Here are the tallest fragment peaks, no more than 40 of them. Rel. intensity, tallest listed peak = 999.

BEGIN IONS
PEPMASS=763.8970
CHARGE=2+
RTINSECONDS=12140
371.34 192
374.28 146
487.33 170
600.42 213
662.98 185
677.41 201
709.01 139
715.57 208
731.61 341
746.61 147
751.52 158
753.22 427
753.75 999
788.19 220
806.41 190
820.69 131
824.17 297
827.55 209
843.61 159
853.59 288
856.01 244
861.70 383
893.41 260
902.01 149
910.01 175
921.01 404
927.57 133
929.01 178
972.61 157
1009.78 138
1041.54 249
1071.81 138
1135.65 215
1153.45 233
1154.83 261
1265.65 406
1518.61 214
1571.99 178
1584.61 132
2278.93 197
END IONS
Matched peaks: 374.28 -> y3, 487.33 -> y4, 600.42 -> y5, 715.57 -> y6, 1009.78 -> y8, 662.98 -> y10 2+, 927.57 -> b7, 1153.45 -> b9, 371.34 -> b3-H2O, 1135.65 -> b9-H2O
Best hit: DSWEFFDLLLNK - 90%
Monoisotopic mass: 1525.7453 Da
Mass error: +22.4 ppm
Matched intensity: 19%
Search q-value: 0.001
Source protein: LL-diaminopimelate aminotransferase (dapL, A0A975GF42)
Protein's organism: Desulfonema limicola

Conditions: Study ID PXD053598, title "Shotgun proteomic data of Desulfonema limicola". Taxon: Desulfonema limicola str. Jadebusen. Proteins were cut into peptides with trypsin. The measurements were made on Bruker Daltonics amaZon series. Low-resolution MS/MS; allow 0.5 m/z on fragment masses.